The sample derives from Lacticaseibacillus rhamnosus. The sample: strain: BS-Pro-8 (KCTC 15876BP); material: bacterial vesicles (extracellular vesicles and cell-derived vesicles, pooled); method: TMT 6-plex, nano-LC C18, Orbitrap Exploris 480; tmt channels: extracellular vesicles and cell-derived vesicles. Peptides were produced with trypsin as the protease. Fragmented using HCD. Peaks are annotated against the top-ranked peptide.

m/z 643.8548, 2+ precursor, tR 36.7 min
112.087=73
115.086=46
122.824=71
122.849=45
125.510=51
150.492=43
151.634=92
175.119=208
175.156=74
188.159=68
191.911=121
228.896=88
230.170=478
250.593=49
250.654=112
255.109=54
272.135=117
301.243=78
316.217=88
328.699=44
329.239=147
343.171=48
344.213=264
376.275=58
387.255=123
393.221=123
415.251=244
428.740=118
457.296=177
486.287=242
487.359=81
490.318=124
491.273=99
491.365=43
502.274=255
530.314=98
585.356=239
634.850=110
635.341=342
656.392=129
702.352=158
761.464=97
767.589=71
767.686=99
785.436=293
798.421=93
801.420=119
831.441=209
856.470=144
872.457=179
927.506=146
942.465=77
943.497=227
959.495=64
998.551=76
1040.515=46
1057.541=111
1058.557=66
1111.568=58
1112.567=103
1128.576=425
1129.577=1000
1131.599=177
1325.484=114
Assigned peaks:
175.119 → y1 +R
502.274 → y5
702.352 → y7 +AE
801.420 → y8 +V
872.457 → y9 +A
943.497 → y10 +A
344.213 → b1 +[TMT6plex]-N
415.251 → b2 +A
486.287 → b3 +A
585.356 → b4 +V
656.392 → b5 +A
785.436 → b6 +E
856.470 → b7 +A
927.506 → b8 +A
998.551 → b9 +A
272.135 → y2-NH3
343.171 → y3-NH3
316.217 → a1
387.255 → a2
634.850 → p-H2O(2+)
635.341 → p-NH3(2+)
112.087 → immonium R-NH3
230.170 → intact tag
Interpretation: [TMT6plex]-NAAVAEAAANR
Certainty: firm, 99%
Other possibilities: none
Formula: C50[13C]4H92N17[15N]O18 | Error: +0.7 ppm | Intensity explained: 47% | Observed mass: 1285.695 Da